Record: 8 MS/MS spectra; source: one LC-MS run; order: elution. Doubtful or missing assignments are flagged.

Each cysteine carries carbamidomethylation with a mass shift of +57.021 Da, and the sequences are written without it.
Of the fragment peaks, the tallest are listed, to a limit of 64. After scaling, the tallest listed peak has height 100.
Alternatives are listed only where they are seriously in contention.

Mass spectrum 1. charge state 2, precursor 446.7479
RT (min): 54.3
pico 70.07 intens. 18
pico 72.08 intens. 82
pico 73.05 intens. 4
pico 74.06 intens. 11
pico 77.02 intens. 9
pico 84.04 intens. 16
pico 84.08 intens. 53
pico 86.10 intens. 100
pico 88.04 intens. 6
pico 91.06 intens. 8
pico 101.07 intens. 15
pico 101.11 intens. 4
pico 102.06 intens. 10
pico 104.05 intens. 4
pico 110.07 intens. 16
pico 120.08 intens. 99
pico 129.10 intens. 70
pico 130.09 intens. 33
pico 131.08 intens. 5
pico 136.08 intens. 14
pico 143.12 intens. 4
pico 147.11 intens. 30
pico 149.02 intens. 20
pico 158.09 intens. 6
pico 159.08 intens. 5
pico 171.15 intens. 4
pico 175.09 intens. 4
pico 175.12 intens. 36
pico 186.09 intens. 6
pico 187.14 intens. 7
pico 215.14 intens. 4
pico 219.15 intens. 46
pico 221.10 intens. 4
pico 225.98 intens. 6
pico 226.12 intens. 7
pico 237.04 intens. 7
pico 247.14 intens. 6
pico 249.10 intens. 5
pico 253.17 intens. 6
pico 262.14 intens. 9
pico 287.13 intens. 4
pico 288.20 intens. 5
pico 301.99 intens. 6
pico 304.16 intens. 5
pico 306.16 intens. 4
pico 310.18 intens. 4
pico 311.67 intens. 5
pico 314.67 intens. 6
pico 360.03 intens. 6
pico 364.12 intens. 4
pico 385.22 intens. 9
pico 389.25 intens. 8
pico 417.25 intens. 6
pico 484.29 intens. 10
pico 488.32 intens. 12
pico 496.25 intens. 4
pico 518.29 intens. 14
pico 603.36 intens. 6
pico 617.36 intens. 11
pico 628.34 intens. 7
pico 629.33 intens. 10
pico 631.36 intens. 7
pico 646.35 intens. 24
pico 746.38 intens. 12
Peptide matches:
1. FVQTLER, uncertain
2. IRDVFDK, outside chance
Ion assignments, assuming the first:
imm. L/I: 86.10
imm. F: 120.08
imm. V: 72.08
a2+: 219.15
y1+: 175.12
y5+: 646.35
imm. E-H2O: 84.04
imm. Q: 101.07
y4+: 518.29
imm. T: 74.06
imm. E: 102.06
y5-NH3+: 629.33
y5-H2O+: 628.34
TL-CO internal: 187.14
y1-NH3+: 158.09
y3+: 417.25
b2+: 247.14
y5-H2O++: 314.67
y2+: 304.16
TL internal: 215.14
y2-NH3+: 287.13

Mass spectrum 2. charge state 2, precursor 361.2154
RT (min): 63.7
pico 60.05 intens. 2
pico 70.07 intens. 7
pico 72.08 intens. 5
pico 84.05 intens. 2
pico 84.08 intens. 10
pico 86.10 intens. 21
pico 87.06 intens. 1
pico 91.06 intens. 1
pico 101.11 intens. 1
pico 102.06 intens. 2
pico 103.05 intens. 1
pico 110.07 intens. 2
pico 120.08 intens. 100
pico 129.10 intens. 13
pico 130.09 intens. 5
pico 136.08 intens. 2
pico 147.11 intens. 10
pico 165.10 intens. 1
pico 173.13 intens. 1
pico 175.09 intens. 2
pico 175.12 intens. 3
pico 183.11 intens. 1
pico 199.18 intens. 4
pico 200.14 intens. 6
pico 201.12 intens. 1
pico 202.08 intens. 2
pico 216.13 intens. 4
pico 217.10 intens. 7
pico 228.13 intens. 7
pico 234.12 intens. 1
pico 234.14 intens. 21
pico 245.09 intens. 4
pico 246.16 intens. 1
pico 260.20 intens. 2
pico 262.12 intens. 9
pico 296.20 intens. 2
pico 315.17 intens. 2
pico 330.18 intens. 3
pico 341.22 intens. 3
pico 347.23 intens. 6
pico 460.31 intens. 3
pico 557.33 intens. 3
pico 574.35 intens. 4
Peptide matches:
1. GGFILSK, favoured
Ion assignments:
imm. F: 120.08
imm. L/I: 86.10
y2+: 234.14
y1-H2O+: 129.10
imm. K-NH3: 84.08
y1+: 147.11
b3+: 262.12
y3+: 347.23
y1-NH3+: 130.09
y2-H2O+: 216.13
y4+: 460.31
imm. S: 60.05
a3+: 234.12
LS-H2O internal: 183.11
LS-CO internal: 173.13
a2+: 87.06
LS internal: 201.12
imm. K: 101.11

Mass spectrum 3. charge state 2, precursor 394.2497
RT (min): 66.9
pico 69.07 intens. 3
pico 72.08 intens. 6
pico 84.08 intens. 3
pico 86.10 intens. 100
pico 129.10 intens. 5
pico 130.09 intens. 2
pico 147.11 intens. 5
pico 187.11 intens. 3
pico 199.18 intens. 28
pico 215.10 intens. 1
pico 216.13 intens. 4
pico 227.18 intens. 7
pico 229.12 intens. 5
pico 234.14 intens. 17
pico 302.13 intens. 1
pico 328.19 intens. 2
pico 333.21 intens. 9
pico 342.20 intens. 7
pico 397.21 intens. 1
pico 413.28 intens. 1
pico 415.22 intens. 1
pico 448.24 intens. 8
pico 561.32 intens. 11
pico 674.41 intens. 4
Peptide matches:
1. ILIDVSK, probable
Molecular formula: C36H66N8O11
Calculated mass: 786.4851 Da
Bonds covered: 6 of 6
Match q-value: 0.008
Residues the ladder does not order: none
Ion assignments:
imm. L/I: 86.10
a2+: 199.18
y2+: 234.14
y5+: 561.32
y3+: 333.21
y4+: 448.24
b2+: 227.18
LID internal: 342.20
imm. V: 72.08
y1+: 147.11
y1-H2O+: 129.10
ID internal: 229.12
y2-H2O+: 216.13
y6+: 674.41
imm. K-NH3: 84.08
VS internal: 187.11
IDV internal: 328.19
y1-NH3+: 130.09
DVS internal: 302.13
IDVS internal: 415.22
DV internal: 215.10

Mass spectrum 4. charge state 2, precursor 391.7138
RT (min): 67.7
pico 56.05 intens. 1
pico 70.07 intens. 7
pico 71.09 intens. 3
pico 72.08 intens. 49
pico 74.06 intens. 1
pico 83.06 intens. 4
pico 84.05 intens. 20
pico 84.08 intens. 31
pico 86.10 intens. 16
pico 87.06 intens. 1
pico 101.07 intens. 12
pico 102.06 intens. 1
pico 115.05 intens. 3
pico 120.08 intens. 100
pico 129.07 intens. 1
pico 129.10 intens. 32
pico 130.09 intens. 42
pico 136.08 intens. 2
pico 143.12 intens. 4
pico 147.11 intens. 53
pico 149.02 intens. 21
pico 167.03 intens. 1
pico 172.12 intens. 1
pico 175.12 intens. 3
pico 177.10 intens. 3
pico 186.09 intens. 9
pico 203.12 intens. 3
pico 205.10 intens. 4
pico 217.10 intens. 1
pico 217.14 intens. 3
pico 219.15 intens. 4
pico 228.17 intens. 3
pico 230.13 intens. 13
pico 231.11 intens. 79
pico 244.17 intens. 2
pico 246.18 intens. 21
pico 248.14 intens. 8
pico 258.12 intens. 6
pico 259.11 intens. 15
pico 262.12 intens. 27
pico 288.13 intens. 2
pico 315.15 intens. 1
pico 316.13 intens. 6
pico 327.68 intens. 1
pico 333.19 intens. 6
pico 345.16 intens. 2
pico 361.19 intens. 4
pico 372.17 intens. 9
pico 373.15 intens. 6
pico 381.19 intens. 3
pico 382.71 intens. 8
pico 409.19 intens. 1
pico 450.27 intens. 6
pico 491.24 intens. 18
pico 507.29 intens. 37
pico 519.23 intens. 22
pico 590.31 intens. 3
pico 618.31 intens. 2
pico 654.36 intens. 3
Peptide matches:
1. QFGGFVK, probable
Molecular formula: C38H55N9O9
Calculated mass: 781.4123 Da
Bonds covered: 5 of 6
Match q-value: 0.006
Residues the ladder does not order: G4-F5
Ion assignments:
imm. F: 120.08
y1+: 147.11
imm. V: 72.08
y1-NH3+: 130.09
y5+: 507.29
y1-H2O+: 129.10
imm. K-NH3: 84.08
FGG internal: 262.12
b5-H2O+: 519.23
y2+: 246.18
imm. Q-NH3: 84.05
b2-NH3+: 259.11
a1+: 101.07
b4-H2O+: 372.17
a2+: 248.14
p-H2O++: 382.71
b4-NH3+: 373.15
b2-H2O+: 258.12
y4+: 450.27
b3-NH3+: 316.13
FG internal: 205.10
GGFV internal: 361.19
FG-CO internal: 177.10
y6+: 654.36
y2-H2O+: 228.17
GG internal: 115.05
b6-H2O+: 618.31
b3-H2O+: 315.15
GG-CO internal: 87.06
FGGF internal: 409.19
y6++: 327.68

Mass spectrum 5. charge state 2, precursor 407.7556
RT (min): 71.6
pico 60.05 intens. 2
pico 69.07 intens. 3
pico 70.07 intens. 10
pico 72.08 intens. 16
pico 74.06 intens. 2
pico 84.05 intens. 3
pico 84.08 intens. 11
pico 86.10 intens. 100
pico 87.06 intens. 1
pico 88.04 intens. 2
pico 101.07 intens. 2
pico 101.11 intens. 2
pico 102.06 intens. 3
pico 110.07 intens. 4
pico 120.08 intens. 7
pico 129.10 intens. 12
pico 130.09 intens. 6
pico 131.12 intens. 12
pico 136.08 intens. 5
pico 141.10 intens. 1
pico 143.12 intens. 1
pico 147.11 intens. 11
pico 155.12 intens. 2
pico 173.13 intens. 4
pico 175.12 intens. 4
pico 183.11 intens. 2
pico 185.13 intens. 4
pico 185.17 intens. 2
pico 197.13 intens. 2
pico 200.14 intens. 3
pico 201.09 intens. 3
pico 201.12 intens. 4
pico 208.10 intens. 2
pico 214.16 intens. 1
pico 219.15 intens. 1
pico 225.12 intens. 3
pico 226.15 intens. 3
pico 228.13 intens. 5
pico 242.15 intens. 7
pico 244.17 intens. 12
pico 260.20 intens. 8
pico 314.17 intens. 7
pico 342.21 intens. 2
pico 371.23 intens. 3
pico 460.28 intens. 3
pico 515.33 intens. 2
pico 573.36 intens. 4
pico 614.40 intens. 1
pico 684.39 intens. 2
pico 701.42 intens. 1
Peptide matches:
1. LQLAEIK, probable
Molecular formula: C37H67N9O11
Calculated mass: 813.4960 Da
Bonds covered: 5 of 6
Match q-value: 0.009
Residues the ladder does not order: A4-E5
Ion assignments:
imm. L/I: 86.10
y1-H2O+: 129.10
imm. K-NH3: 84.08
y1+: 147.11
y2+: 260.20
LAE internal: 314.17
b2+: 242.15
y1-NH3+: 130.09
y5+: 573.36
LA internal: 185.13
y4+: 460.28
AE internal: 201.09
imm. E: 102.06
imm. E-H2O: 84.05
y3-H2O+: 371.23
b2-NH3+: 225.12
imm. Q: 101.07
y6-NH3+: 684.39
imm. K: 101.11
y6-H2O++: 342.21
y6+: 701.42
a2+: 214.16

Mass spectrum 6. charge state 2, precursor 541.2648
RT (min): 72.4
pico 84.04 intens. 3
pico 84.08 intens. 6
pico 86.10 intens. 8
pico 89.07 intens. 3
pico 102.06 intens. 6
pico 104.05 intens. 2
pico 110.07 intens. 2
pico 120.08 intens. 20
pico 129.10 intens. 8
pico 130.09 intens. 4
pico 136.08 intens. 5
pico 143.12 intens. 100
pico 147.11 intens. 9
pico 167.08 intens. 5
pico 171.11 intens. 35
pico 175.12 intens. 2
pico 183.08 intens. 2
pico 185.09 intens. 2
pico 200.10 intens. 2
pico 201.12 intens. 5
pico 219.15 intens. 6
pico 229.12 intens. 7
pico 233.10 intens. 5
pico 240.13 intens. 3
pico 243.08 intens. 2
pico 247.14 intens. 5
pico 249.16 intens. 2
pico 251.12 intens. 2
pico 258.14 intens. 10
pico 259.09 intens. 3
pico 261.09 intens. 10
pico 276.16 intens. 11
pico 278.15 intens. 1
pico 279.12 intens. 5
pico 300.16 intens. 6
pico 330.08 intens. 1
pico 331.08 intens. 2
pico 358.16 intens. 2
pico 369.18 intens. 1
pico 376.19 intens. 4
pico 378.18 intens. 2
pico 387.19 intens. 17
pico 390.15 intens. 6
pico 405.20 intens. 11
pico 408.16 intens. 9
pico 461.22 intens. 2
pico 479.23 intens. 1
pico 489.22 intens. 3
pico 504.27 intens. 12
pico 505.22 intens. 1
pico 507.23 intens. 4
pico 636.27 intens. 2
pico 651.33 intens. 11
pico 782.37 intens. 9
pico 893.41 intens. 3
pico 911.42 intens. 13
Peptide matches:
1. AVEMFVEEK, secure
Molecular formula: C48H76N10O16S
Calculated mass: 1080.5161 Da
Bonds covered: 7 of 8
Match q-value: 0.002
Residues the ladder does not order: A1-V2
Ion assignments:
a2+: 143.12
b2+: 171.11
imm. F: 120.08
y3-H2O+: 387.19
y7+: 911.42
y4+: 504.27
y5+: 651.33
y2+: 276.16
y3+: 405.20
EM internal: 261.09
y2-H2O+: 258.14
y1+: 147.11
EMF internal: 408.16
y6+: 782.37
y1-H2O+: 129.10
VE internal: 229.12
imm. E: 102.06
EMF-H2O internal: 390.15
FV-CO internal: 219.15
b3+: 300.16
imm. K-NH3: 84.08
VE-CO internal: 201.12
MF internal: 279.12
EM-CO internal: 233.10
FV internal: 247.14
y1-NH3+: 130.09
FVE internal: 376.19
VEMF internal: 507.23
y7-H2O+: 893.41
imm. E-H2O: 84.04
EE internal: 259.09
imm. M: 104.05
MF-CO internal: 251.12
VEE internal: 358.16
MFV internal: 378.18
EM-H2O internal: 243.08

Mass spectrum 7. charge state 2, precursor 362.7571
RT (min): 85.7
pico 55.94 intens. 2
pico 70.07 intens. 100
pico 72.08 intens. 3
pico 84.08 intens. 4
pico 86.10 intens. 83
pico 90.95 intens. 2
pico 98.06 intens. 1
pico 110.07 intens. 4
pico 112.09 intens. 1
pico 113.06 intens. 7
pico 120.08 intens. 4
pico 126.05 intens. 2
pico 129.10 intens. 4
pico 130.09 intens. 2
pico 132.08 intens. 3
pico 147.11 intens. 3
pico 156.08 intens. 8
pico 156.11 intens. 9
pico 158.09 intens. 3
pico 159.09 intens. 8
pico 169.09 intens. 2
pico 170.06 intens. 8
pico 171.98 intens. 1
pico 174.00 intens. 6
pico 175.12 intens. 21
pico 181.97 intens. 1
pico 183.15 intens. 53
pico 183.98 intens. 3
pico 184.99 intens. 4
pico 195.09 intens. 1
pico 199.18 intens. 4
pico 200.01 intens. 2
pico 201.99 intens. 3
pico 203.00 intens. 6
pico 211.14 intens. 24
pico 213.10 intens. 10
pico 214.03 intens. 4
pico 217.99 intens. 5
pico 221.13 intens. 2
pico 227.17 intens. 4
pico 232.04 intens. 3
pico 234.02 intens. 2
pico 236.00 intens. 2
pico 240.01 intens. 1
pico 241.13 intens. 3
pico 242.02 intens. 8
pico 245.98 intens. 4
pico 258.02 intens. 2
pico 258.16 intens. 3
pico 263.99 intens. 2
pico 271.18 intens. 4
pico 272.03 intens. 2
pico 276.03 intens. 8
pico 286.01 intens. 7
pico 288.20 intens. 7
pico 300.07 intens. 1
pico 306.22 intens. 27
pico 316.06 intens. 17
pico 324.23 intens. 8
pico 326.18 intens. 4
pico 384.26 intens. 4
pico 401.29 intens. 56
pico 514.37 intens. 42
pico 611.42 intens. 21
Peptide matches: not identified

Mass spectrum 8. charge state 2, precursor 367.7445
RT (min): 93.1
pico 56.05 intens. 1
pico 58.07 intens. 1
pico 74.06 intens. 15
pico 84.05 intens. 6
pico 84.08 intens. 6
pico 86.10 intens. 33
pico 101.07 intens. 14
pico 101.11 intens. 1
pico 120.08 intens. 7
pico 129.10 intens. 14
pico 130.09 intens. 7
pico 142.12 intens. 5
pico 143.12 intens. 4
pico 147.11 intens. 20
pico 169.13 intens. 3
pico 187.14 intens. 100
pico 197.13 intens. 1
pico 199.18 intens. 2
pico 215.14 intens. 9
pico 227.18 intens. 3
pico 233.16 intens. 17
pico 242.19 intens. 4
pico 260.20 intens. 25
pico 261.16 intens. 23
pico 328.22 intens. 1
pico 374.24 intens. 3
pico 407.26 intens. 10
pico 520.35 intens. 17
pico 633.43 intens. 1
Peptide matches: unidentified

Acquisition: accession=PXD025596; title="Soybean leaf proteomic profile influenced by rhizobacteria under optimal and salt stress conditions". Sample origin: Glycine max. Conditions of this sample: material: leaf; setting: growth chamber, vermiculite; time: 28 days after planting. Peptides were produced with trypsin as the protease. Mass spectrometer: Q Exactive HF.